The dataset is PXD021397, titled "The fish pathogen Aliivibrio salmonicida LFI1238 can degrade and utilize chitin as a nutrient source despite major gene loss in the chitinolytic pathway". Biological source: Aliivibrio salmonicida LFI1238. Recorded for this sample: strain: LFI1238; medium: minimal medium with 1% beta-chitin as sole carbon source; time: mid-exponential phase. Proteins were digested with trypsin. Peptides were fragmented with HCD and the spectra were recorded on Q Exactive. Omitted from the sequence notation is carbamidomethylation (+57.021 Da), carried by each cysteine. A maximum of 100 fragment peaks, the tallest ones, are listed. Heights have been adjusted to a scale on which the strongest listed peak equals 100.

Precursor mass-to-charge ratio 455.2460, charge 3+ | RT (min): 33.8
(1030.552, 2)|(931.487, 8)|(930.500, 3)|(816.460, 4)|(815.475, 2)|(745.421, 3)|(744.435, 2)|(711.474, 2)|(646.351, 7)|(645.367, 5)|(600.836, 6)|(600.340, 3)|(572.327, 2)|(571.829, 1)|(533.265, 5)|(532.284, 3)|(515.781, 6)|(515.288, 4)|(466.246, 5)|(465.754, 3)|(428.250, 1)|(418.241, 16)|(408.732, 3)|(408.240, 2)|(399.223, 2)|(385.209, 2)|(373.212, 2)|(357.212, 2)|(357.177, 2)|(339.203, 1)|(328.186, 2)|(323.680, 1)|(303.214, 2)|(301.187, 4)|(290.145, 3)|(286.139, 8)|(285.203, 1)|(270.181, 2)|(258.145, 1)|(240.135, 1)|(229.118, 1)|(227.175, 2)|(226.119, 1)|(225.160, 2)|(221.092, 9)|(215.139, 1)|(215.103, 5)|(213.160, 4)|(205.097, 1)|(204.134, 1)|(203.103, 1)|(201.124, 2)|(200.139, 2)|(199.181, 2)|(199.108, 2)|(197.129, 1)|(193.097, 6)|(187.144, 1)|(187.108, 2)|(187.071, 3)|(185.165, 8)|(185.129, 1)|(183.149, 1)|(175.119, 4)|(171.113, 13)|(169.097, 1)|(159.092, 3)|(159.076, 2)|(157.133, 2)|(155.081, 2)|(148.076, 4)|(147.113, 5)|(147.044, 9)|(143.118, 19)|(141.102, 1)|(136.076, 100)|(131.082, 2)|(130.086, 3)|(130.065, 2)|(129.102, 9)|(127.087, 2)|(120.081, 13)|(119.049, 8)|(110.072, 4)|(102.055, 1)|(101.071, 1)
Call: YGLVDAVLN[+0.9840]KRD [secure]
Molecular formula: C60H98N16O20 | Precursor mass error: +1.3 ppm | Protein: ATP-dependent Clp protease proteolytic subunit (clpP, B6EHK3) | Neutral mass: 1362.716 Da
Peaks accounted for: immonium Y (136.076), int(GL-CO) (143.118), int(DA-CO) (159.076), int(GL) (171.113), int(LV-CO) (185.165), int(DA) (187.071), int(VD-CO) (187.108), a2 (193.097), int(LN[+0.9840]-CO) (201.124), int(LV) (213.160), int(VD) (215.103), b2 (221.092), int(LN[+0.9840]) (229.118), int(GLV) (270.181), int(KR) (285.203), int(VDA) (286.139), y2 (290.145), y5²⁺ (323.680), int(LVD) (328.186), int(LN[+0.9840]K) (357.212), y6²⁺ (373.212), int(GLVD) (385.209), int(LVDA) (399.223), y7²⁺ (408.732), y3 (418.241), y8²⁺ (466.246), y9²⁺ (515.781), y4 (533.265), y10²⁺ (572.327), y11²⁺ (600.836), y5 (646.351), y6 (745.421), y7 (816.460), y8 (931.487), y9 (1030.552)